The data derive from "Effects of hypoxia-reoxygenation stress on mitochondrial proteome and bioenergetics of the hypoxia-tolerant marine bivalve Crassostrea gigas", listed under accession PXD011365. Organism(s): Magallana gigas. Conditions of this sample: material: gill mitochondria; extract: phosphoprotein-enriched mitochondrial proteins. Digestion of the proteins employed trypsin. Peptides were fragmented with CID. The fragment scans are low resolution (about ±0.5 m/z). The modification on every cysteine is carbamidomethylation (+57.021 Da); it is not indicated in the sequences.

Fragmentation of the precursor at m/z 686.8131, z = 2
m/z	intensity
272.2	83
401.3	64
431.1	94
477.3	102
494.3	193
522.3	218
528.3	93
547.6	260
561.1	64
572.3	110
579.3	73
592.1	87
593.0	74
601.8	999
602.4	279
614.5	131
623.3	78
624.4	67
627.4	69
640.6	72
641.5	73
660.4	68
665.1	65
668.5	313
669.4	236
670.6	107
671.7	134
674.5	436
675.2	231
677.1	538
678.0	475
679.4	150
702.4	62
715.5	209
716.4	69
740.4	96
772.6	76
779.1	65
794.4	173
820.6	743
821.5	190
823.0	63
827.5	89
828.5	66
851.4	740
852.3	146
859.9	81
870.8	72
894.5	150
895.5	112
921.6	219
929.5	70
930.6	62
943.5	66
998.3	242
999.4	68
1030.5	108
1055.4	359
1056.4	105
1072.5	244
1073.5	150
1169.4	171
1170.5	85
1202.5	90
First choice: GIFGFGDSDCIGK (99%)
Mods: only the fixed ones
Calculated monoisotopic mass: 1371.6129 Da
Mass error: -0.9 ppm
Share of listed intensity explained: 35%
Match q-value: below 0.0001
Fragment assignments: y4+ 477.3, a5+ 494.3, b5+ 522.3, y10++ 528.3, b6+ 579.3, y11++ 601.8, y6+ 679.4, y7+ 794.4, y8+ 851.4, y8+ iso1 852.3, y9+ 998.3, y9+ iso1 999.4, y10+ 1055.4, b11+ 1169.4, b11+ iso1 1170.5, y11+ 1202.5